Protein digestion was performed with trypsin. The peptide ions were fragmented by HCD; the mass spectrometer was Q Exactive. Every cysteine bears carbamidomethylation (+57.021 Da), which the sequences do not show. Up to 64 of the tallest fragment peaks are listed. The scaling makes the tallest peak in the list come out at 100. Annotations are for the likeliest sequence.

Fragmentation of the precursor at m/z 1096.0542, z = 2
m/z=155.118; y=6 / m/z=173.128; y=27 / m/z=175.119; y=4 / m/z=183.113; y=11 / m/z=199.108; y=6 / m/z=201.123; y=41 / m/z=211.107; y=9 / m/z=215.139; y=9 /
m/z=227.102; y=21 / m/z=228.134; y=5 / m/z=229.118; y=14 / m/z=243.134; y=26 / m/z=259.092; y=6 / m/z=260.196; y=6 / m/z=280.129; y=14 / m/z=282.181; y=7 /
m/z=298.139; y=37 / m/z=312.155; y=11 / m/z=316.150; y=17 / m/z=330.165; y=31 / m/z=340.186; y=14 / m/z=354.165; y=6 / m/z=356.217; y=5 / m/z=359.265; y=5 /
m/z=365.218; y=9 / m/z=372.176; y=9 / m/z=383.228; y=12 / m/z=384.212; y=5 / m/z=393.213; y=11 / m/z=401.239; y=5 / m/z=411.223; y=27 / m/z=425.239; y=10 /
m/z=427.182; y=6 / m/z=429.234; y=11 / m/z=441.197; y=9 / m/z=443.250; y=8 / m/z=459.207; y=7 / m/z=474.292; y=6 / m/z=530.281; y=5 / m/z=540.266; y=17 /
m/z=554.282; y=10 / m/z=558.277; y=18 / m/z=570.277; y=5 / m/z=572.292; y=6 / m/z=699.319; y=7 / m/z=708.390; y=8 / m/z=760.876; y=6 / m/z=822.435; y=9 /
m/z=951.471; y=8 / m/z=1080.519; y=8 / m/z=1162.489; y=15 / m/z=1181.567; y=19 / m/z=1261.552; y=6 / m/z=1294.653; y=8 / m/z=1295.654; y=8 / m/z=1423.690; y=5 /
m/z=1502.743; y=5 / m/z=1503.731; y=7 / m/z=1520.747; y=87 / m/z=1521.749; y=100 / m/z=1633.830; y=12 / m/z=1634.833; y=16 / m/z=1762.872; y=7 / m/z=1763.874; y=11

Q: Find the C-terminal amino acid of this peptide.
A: Lysine, written K.

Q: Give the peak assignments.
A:
260.20 y2 +LK
359.27 y3 +V
474.29 y4 +D
708.39 y6 +SF
822.44 y7 +N
951.47 y8 +E
1080.52 y9 +E
1181.57 y10 +T
1294.65 y11 +I
1423.69 y12 +E
1520.75 y13 +P
760.88 y13^2
1633.83 y14 +L
1762.87 y15 +E
229.12 b2 +EV
316.15 b3 +S
429.23 b4 +I
558.28 b5 +E
1502.74 y13-H2O
1503.73 y13-NH3
211.11 b2-H2O
298.14 b3-H2O
411.22 b4-H2O
540.27 b5-H2O
201.12 a2
401.24 a4
530.28 a5
199.11 internal PE-CO
215.14 internal IT
227.10 internal PE
243.13 internal IE
259.09 internal EE
312.16 internal SIE-H2O
330.17 internal SIE
340.19 internal ELP
356.22 internal IEL
443.25 internal SIEL
570.28 internal PEITE
699.32 internal PEITEE
1295.65 y11+i
1521.75 y13+i
1634.83 y14+i
1763.87 y15+i

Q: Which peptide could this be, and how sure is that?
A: {"EVSIELPEITEENSFDVLK": 0.99}

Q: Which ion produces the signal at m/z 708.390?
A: The peak at m/z 708.390 comes from y6, that is, the last 6 residues (SFDVLK), charge 1+.

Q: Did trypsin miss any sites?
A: Zero.

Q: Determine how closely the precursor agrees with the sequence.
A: The mass error is -0.2 ppm, as the calculated m/z is 1096.0545.